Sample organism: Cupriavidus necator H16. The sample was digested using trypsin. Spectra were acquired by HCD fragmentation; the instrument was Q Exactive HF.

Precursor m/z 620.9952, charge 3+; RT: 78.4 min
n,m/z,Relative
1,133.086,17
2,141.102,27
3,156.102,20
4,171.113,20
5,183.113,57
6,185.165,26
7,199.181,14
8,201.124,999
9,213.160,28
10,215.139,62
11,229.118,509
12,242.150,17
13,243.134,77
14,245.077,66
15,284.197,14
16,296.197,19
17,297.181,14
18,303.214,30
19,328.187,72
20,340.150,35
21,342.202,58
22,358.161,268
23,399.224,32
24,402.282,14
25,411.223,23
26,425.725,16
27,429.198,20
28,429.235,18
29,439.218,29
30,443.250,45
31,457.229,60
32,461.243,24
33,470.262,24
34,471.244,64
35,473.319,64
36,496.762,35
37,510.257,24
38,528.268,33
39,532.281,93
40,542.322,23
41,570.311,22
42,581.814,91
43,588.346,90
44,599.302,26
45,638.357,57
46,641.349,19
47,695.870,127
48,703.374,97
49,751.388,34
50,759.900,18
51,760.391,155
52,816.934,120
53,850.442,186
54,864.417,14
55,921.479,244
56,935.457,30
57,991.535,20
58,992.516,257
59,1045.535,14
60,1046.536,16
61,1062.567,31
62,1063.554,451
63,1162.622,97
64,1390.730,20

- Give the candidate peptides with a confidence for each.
  - DLLEDLVAAAFN[Deamidated]DAVRK (99%)

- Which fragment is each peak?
  201.12: a(2), 229.12: b(2), 1063.55: y(10), 358.16: internal LED, 992.52: y(9), 921.48: y(8), 850.44: y(7), 760.39: y(14)^2, 695.87: y(13)^2, 816.93: y(15)^2, 1162.62: y(11), 703.37: y(6), 532.28: y(10)^2, 581.81: y(11)^2, 588.35: y(5), 243.13: internal LE, 328.19: internal DLV, 245.08: internal ED, 471.24: b(4), 473.32: y(4), 215.14: internal LE-CO, 457.23: internal EDLV, 342.20: b(3), 638.36: y(12)^2, 443.25: a(4), 496.76: y(9)^2, 340.15: internal LED-H2O, 751.39: y(14)-H2O^2, 399.22: internal DLVA, 303.21: y(2), 213.16: internal LV, 185.17: internal LV-CO, 461.24: y(8)^2, 171.11: internal VA, 1390.73: y(13), 242.15: internal VAA, 1046.54: y(10)-NH3, 425.73: y(7)^2, 402.28: y(3), 284.20: internal LVA, 1045.54: y(10)-H2O

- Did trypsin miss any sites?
  1 altogether: after R16.

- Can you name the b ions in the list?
  b2, b3 and b4.